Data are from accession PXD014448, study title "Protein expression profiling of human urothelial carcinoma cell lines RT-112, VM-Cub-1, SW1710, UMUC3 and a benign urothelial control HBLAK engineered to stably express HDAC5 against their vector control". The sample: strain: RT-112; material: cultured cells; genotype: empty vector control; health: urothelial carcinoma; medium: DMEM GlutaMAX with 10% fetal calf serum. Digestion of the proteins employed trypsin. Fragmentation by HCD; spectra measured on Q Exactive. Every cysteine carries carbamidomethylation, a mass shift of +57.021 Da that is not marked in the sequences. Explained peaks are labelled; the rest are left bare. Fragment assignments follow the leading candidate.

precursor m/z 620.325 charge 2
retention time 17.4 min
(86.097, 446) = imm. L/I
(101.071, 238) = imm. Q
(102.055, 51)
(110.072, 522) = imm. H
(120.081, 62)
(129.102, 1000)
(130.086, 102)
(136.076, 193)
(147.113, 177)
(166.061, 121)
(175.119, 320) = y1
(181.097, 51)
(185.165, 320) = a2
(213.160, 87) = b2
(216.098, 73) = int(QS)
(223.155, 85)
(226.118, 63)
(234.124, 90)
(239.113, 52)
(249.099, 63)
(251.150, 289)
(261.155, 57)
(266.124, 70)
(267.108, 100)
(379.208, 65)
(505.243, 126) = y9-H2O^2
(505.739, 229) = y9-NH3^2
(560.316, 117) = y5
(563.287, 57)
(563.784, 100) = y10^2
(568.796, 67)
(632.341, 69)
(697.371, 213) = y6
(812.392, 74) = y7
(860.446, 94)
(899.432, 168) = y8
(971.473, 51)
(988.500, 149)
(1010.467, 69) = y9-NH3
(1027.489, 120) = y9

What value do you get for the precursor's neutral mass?
Mass (neutral) 1238.635 Da, computed as (m/z − 1.00728) × 2.

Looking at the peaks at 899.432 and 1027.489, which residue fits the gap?
For a gap of 128.057, the match is glutamine (Q), with residue mass 128.059.

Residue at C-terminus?
Arginine, symbol R.

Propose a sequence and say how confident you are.
LVQSDHSAVQR
Match confidence: confident